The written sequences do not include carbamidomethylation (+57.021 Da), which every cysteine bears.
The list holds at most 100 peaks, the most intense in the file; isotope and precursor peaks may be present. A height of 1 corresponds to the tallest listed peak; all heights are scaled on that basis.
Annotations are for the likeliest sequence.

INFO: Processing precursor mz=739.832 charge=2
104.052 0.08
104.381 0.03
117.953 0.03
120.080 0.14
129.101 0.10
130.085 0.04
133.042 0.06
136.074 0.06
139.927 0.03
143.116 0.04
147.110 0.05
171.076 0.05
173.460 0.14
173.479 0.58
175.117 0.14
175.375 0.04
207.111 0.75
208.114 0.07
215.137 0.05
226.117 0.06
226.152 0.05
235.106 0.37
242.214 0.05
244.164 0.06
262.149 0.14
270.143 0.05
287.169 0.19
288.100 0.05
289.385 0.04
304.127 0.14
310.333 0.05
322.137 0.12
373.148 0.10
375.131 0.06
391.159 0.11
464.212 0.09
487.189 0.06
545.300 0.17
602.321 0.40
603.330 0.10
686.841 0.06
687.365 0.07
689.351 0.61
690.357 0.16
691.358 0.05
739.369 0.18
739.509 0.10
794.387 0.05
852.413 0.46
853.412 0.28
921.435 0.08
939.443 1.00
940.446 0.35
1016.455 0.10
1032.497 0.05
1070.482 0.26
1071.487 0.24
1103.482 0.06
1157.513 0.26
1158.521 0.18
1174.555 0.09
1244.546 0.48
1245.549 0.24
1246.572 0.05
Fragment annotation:
* 175.117 = y1 +R
* 262.149 = y2 +S
* 545.300 = y5 +PSV
* 602.321 = y6 +G
* 689.351 = y7 +S
* 852.413 = y8 +Y
* 939.443 = y9 +S
* 1070.482 = y10 +M
* 1157.513 = y11 +S
* 1244.546 = y12 +S
* 235.106 = b2 +SF
* 322.137 = b3 +S
* 921.435 = y9-18
* 304.127 = b3-18
* 391.159 = b4-18
* 207.111 = a2
* 104.052 = immonium M
* 120.080 = immonium F
* 136.074 = immonium Y
* 208.114 = a2 isotope
* 690.357 = y7 isotope
* 691.358 = y7 2nd isotope
* 853.412 = y8 isotope
* 940.446 = y9 isotope
* 1071.487 = y10 isotope
* 1158.521 = y11 isotope
* 1245.549 = y12 isotope
First choice: SFSSMSYSGPSVSR, 99%
Modifications: none
Chemical formula: C62H95N17O23S
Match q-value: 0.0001
Neutral mass: 1477.649 Da
Residues the ladder does not order: S1-F2, P10-V12

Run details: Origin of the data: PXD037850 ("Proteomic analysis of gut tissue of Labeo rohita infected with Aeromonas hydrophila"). The analysed material came from Labeo rohita. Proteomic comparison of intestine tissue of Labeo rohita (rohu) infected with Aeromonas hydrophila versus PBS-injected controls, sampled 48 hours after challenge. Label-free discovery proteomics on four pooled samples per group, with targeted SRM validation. Recorded for this sample: material: intestine tissue; treatment: vehicle (PBS injection); time: 48 hours post infection. Digest: trypsin. Mass spectrometer: Orbitrap Fusion. Fragmentation method: HCD.